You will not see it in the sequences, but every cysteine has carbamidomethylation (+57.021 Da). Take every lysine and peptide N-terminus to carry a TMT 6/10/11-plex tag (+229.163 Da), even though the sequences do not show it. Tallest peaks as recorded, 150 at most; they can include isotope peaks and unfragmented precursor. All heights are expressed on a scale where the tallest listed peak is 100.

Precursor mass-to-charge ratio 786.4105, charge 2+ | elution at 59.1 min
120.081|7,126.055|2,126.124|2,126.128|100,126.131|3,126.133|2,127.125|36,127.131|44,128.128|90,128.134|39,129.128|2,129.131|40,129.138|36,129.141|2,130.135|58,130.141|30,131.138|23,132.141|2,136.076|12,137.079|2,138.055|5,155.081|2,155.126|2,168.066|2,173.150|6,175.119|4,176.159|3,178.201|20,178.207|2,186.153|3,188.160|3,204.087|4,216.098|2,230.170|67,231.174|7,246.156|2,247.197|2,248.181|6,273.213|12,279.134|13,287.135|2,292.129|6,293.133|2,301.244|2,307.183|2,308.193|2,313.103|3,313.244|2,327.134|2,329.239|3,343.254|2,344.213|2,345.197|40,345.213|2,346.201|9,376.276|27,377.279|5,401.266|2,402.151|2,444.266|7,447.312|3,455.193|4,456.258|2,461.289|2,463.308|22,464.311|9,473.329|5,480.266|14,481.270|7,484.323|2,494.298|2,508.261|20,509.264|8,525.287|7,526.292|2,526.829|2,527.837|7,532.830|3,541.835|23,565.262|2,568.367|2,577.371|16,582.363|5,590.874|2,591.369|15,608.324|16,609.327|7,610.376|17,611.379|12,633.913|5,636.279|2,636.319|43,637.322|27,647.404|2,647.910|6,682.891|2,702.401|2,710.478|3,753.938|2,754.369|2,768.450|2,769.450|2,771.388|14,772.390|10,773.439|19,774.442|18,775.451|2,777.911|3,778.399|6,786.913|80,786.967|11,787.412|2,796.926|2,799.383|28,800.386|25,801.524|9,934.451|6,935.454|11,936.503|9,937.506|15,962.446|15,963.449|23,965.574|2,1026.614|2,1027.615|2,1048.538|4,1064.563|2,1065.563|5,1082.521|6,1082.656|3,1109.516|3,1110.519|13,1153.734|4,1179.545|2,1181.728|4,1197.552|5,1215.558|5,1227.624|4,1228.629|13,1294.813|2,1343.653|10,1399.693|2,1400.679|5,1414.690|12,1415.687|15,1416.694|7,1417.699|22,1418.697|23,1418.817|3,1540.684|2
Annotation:
mz,ion
376.276,y1
463.308,y2
610.376,y3
773.439,y4
936.503,y5
1064.563,y6
1227.624,y7
345.197,b1
508.261,b2
636.319,b3
799.383,b4
962.446,b5
1109.516,b6
480.266,a2
608.324,a3
771.388,a4
934.451,a5
455.193,int(YQY)
120.081,Imm-F
136.076,Imm-Y
230.170,intact tag
126.124,reporter ion
126.128,reporter ion
126.131,reporter ion
126.133,reporter ion
127.125,reporter ion
127.131,reporter ion
128.128,reporter ion
128.134,reporter ion
129.128,reporter ion
129.131,reporter ion
129.138,reporter ion
129.141,reporter ion
130.135,reporter ion
130.141,reporter ion
131.138,reporter ion
132.141,reporter ion isotope
137.079,Imm-Y isotope
231.174,intact tag isotope
346.201,b1 isotope
377.279,y1 isotope
464.311,y2 isotope
481.270,a2 isotope
509.264,b2 isotope
609.327,a3 isotope
611.379,y3 isotope
637.322,b3 isotope
772.390,a4 isotope
774.442,y4 isotope
775.451,y4 2nd isotope
800.386,b4 isotope
Sequences that fit:
- DYQYYFSK [99%]
PTMs: only the fixed ones
Calculated mass: 1570.8073 Da
Precursor mass error: -0.6 ppm
Intensity explained: 64%
Bonds covered: 7 of 7
Protein: Macrophage mannose receptor 1 (Mrc1, Q61830)
Measured neutral mass: 1570.806 Da

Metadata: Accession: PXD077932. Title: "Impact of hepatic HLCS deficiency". The sample under study is from Mus musculus. Conditions of this sample: run type: fraction series; material: liver; genotype: Hlcs floxed; time: 24 h fasted; tmt mix: eGFP-injected control and iCre-injected Hlcs liver knockout; fraction: 8. Peptides were generated by digestion with trypsin. Precursors were fragmented using HCD; instrument: Orbitrap Fusion Lumos.